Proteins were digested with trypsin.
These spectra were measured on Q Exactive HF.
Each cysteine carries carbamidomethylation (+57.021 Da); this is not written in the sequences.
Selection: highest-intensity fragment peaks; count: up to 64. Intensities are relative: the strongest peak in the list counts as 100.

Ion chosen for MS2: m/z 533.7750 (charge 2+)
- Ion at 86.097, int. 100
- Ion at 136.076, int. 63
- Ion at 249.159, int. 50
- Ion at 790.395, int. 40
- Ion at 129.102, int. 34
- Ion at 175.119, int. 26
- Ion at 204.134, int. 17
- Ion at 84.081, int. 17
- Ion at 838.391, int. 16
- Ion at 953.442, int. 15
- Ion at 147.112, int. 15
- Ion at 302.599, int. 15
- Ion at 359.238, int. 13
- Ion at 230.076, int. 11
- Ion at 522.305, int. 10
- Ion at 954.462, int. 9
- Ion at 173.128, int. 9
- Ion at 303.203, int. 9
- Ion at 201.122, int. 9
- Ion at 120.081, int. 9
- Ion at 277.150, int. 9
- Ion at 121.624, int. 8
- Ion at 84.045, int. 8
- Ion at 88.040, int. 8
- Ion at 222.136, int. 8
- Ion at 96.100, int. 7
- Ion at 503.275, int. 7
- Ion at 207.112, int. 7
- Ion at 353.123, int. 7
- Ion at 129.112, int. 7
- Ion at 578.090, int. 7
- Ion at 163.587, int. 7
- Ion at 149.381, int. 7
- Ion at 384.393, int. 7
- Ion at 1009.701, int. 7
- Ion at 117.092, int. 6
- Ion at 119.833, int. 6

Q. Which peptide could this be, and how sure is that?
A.
* IYGTEEAVGK, probability 99%

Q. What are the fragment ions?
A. y1 147.112, y2 204.134, y3 303.203, y5 503.275, y8 790.395, y9 953.442, b2 277.150, y1-H2O 129.102, a2 249.159, imm E-H2O 84.045, imm K-NH3 84.081, imm L/I 86.097, imm Y 136.076

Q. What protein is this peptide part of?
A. D-xylose reductase [NAD(P)H] (ASPBRDRAFT_174976, A0A1L9UR43), residues 47 to 56.

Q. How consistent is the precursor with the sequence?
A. The calculated m/z is 533.7744, so the error is +1.1 ppm.